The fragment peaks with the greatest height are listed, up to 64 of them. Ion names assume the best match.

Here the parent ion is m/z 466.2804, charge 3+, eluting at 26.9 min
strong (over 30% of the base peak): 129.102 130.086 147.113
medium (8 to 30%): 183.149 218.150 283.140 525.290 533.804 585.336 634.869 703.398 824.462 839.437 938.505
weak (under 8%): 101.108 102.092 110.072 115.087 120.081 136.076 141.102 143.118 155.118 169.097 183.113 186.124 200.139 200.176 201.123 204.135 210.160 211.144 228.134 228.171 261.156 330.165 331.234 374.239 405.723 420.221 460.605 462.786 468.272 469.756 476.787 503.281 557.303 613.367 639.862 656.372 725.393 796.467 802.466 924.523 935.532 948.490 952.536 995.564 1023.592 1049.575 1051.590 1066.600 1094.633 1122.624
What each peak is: 147.113: y1 | 218.150: y2 | 331.234: y3 | 613.367: y6 | 585.336: y11 2+ | 634.869: y12 2+ | 228.171: b2 | 476.787: b9 2+ | 1066.600: b10 | 533.804: b10 2+ | 129.102: y1-H2O | 130.086: y1-NH3 | 200.139: y2-H2O | 201.123: y2-NH3 | 1094.633: y10-H2O | 210.160: b2-H2O | 211.144: b2-NH3 | 935.532: b9-NH3 | 468.272: b9-NH3 2+ | 1049.575: b10-NH3 | 525.290: b10-NH3 2+ | 101.108: a1 | 200.176: a2 | 460.605: precursor-NH3 3+ | 283.140: int. PAN
Possible peptides:
1. KVGIRETPANLAK	high
Modifications: none
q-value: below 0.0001
Species: Mus musculus
Order taken from the database: G3-T7, P8-A9

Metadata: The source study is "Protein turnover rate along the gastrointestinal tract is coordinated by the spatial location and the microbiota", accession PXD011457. The origin of the sample is Mus musculus. Sample conditions: fraction: SAX fraction pH 11. Protein digestion was performed with trypsin. The method of fragmentation was HCD.